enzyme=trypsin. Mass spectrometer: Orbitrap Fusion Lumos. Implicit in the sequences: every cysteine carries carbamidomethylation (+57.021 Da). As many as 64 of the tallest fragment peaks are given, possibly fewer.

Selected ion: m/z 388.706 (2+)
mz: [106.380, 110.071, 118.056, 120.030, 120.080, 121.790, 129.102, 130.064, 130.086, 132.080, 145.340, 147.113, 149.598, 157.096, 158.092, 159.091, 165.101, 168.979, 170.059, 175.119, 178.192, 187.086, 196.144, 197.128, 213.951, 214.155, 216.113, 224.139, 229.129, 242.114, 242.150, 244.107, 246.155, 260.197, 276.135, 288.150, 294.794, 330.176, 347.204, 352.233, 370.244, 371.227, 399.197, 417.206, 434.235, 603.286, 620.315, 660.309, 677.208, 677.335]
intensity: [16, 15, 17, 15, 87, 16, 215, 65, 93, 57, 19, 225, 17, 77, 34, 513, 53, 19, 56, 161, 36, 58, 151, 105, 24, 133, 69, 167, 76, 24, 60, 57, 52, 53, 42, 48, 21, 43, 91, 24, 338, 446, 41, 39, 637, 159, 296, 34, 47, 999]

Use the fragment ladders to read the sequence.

Precursor at m/z 388.706 and 2+, hence neutral mass 775.397 Da.

The y series is read from the C-terminus and starts from water plus a proton (19.018):
y1 175.119: +156.101 = R
y2 246.155: +71.036 = A
y3 347.204: +101.049 = T
y4 434.235: +87.031 = S
y5 620.315: +186.080 = W
y6 677.335: +57.020 = G
What is left from the last y ion to MH+: 99.07 = V

The peptide VGWSTAR is the match, with a theoretical mass of 775.398 Da.

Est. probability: 0.99
Peaks accounted for: 175.119 -> y(1)+, 246.155 -> y(2)+, 347.204 -> y(3)+, 434.235 -> y(4)+, 620.315 -> y(5)+, 677.335 -> y(6)+, 157.096 -> b(2)+, 158.092 -> y(1)-NH3+, 229.129 -> y(2)-NH3+, 330.176 -> y(3)-NH3+, 417.206 -> y(4)-NH3+, 603.286 -> y(5)-NH3+, 660.309 -> y(6)-NH3+, 129.102 -> a(2)+, 216.113 -> int(GW-CO), 244.107 -> int(GW), 159.091 -> W immonium